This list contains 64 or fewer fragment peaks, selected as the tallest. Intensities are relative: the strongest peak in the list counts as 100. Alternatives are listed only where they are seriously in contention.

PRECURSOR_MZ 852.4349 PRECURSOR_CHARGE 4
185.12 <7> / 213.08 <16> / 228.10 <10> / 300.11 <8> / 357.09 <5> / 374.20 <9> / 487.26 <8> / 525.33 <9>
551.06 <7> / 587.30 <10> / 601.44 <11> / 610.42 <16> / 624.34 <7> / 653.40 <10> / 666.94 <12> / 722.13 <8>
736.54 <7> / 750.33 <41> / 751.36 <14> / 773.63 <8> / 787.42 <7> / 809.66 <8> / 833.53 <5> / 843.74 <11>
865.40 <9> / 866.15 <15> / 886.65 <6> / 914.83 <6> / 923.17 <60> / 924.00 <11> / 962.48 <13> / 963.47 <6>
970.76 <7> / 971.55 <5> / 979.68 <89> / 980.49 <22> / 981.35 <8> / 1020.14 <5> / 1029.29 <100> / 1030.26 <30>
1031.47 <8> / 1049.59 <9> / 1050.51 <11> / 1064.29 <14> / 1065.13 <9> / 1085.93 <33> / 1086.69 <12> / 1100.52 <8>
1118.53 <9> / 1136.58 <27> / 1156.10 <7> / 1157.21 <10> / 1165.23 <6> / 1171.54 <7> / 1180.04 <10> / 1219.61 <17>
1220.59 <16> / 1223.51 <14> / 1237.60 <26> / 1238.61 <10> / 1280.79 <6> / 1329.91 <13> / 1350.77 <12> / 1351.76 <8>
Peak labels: {"y3": 374.20, "y4": 487.26, "y5": 624.34, "y6": 787.42, "y13^2": 773.63, "y15^2": 865.40, "y16^2": 923.17, "y17^2": 979.68, "y17^3": 653.40, "y18^2": 1029.29, "y19^2": 1085.93, "y23^2": 1280.79, "b5": 587.30, "b6": 750.33, "b8": 962.48, "b9": 1049.59, "b9^2": 525.33, "b10": 1136.58, "b11": 1237.60, "b12": 1350.77, "y17-H2O^2": 970.76, "y18-H2O^2": 1020.14, "b10-H2O": 1118.53, "b11-H2O": 1219.61, "y21^2 or b21-H2O^2": 1180.04, "y22^2 or b22-H2O^2": 1223.51, "b6 iso1": 751.36, "b8 iso1": 963.47, "b11 iso1": 1238.61, "b12 iso1": 1351.76}
Shortlist:
#1 IRTESYPDSSTLVIDIAERDDSGVYHINLK (prob. 99%)
Elemental formula: C148H236N40O52
Monoisotopic mass: 3405.7052 Da
Error: +1.5 ppm
Explained intensity: 63%
Backbone bonds with an ion: 16 of 29
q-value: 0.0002
Protein match: Myosin-binding protein C, slow-type (MYBPC1, Q00872)
Position in protein: 573-602
Protein's organism: Homo sapiens
Order taken from the database: I1-S5, I16-A17, E18-V24, N28-K30

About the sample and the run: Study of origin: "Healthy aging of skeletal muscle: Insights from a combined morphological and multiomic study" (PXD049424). The sample was prepared from Homo sapiens. Recorded for this sample: material: skeletal muscle biopsy; clinical group: healthy (no neuromuscular disorder); extract: whole tissue protein lysate, tryptic digest. Proteolysis was carried out with trypsin. The instrument in this experiment was Orbitrap Fusion Lumos; ions were fragmented by HCD. Fragment masses are of low resolution, good to about 0.5 m/z.